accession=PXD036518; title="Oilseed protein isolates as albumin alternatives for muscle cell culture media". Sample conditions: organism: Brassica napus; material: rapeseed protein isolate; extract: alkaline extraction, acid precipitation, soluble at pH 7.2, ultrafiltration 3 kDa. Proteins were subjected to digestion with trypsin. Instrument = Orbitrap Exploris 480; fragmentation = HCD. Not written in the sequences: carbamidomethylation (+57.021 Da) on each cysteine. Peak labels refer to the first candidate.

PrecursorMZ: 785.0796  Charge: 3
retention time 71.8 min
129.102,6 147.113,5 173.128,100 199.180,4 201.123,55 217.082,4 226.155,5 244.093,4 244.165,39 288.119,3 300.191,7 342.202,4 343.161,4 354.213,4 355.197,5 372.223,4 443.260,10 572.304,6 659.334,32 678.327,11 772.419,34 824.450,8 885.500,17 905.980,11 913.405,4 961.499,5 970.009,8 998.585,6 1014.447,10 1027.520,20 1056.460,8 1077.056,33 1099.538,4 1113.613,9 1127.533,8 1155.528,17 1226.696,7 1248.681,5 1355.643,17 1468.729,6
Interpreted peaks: -
Peptide matches: unidentified